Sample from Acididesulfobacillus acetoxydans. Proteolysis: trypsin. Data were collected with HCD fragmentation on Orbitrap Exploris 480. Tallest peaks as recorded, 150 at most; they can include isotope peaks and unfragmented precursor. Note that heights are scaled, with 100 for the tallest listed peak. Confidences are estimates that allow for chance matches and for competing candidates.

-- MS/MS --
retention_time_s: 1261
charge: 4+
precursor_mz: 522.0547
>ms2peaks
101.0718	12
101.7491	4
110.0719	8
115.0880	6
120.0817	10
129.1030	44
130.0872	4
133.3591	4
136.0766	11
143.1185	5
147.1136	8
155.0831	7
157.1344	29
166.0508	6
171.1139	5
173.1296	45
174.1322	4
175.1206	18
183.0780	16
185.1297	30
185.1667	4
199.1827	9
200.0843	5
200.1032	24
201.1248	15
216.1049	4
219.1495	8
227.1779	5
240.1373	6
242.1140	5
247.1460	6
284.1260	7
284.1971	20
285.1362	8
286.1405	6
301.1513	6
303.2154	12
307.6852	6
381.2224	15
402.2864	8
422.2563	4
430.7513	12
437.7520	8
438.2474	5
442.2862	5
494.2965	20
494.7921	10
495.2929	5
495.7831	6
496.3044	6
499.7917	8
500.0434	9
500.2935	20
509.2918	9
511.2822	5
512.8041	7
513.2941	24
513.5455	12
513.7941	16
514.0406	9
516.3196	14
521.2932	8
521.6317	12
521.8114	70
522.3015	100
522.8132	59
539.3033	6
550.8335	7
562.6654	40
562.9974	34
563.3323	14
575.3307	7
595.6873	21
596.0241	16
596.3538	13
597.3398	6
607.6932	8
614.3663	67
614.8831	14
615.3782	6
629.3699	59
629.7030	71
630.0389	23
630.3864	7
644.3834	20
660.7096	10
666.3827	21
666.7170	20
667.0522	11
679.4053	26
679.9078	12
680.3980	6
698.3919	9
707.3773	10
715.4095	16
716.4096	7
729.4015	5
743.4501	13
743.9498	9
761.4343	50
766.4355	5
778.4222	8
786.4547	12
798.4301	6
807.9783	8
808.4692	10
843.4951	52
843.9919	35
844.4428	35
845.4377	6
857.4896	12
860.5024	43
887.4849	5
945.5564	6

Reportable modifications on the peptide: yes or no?
No, none.

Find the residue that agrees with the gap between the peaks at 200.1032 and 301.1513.
The difference is 101.0481, which corresponds to threonine (T), residue mass 101.0477.

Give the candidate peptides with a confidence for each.
AQTVAEKEKILGPELFRR
ID confidence: confident, 99%

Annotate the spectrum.
imm. Q 101.0718, imm. F 120.0817, y1 175.1206, b2-NH3 183.0780, b2 200.1032, b3-NH3 284.1260, int ILG 284.1971, b3 301.1513, y7^2 437.7520, y8^2 494.2965, y9^2 550.8335, y14^3 562.6654, y14^3 isotope 562.9974, y14^3 2nd isotope 563.3323, y15^3 595.6873, y15^3 isotope 596.0241, y15^3 2nd isotope 596.3538, b11-H2O^2 597.3398, y10^2 614.8831, y16^3 629.3699, y16^3 isotope 629.7030, y16^3 2nd isotope 630.0389, y11^2 679.4053, y11^2 isotope 679.9078, y12^2 743.4501, y12^2 isotope 743.9498, y13^2 807.9783, y14^2 843.4951, y14^2 isotope 843.9919

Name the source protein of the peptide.
Transcriptional regulator (DEACI_2473, A0ABM9REX9), residues 123 to 140 (not unique: other genes encoding it, 1).

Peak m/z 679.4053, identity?
m/z 679.4053 is identified as y11^2, representing the last 11 residues (EKILGPELFRR), charge 2+.